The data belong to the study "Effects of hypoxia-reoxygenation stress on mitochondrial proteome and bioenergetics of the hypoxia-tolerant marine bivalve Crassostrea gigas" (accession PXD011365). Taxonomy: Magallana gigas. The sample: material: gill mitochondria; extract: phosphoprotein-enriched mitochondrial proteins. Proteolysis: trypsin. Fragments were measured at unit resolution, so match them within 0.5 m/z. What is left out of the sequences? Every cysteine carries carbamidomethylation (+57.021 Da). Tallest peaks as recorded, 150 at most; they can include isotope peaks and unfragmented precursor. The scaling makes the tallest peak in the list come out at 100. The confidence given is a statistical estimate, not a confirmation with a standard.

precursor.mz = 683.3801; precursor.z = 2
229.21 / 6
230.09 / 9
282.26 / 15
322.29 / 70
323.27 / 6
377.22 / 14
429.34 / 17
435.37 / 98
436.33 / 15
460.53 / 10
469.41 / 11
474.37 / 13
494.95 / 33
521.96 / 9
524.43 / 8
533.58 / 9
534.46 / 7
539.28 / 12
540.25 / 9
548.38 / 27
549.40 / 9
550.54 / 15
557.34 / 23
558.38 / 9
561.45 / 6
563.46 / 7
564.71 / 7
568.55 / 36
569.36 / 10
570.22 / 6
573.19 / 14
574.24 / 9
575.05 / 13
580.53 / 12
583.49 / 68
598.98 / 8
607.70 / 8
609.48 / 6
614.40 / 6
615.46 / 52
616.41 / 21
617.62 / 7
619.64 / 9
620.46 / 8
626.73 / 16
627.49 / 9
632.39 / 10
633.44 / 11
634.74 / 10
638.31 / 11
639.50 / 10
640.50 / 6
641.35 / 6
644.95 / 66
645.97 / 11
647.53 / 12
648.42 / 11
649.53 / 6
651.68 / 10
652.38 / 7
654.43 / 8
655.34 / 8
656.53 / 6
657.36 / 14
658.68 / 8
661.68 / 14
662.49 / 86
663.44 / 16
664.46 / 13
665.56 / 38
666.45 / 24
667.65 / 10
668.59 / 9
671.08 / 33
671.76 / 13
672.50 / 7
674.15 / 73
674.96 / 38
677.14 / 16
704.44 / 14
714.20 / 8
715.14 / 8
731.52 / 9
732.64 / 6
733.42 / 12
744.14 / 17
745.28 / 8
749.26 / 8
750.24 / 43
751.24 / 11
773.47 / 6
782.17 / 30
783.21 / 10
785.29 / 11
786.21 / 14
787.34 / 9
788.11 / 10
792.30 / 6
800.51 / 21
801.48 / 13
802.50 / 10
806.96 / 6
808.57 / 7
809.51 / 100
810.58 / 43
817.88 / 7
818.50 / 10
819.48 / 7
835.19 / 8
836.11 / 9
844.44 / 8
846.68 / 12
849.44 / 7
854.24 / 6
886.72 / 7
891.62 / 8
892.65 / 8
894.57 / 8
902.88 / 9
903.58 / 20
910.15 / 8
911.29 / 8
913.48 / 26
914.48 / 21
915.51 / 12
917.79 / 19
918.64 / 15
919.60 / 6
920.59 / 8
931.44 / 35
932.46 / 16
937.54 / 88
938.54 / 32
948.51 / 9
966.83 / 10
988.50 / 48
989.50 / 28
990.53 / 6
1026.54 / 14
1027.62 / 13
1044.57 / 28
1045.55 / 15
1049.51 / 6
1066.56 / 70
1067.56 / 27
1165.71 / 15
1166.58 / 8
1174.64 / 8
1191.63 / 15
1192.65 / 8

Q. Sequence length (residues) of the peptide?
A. It contains 11 residues.

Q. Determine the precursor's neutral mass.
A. The value is 1364.746 Da, the product of (m/z − 1.00728) and 2.

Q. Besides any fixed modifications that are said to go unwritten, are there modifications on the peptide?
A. No, none.

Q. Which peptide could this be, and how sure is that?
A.
- LSVEQFNILFR	0.99

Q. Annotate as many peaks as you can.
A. 282.26 -> b(3)-18, 322.29 -> y(2), 429.34 -> b(4), 435.37 -> y(3), 436.33 -> y(3) iso1, 469.41 -> y(7)^2, 539.28 -> b(5)-18, 548.38 -> y(4), 549.40 -> y(4) iso1, 557.34 -> b(5), 558.38 -> b(5) iso1, 583.49 -> y(9)^2, 662.49 -> y(5), 663.44 -> y(5) iso1, 674.15 -> parent-18^2, 704.44 -> b(6), 809.51 -> y(6), 810.58 -> y(6) iso1, 818.50 -> b(7), 819.48 -> b(7) iso1, 913.48 -> b(8)-18, 920.59 -> y(7)-17, 931.44 -> b(8), 932.46 -> b(8) iso1, 937.54 -> y(7), 938.54 -> y(7) iso1, 1026.54 -> b(9)-18, 1044.57 -> b(9), 1045.55 -> b(9) iso1, 1049.51 -> y(8)-17, 1066.56 -> y(8), 1067.56 -> y(8) iso1, 1165.71 -> y(9), 1166.58 -> y(9) iso1, 1174.64 -> b(10)-17, 1191.63 -> b(10), 1192.65 -> b(10) iso1

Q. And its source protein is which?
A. Dolichyl-diphosphooligosaccharide--protein glycosyltransferase subunit STT3A (A0A8W8NHW1), residues 297 to 307 (other genes whose proteins hold it: 2).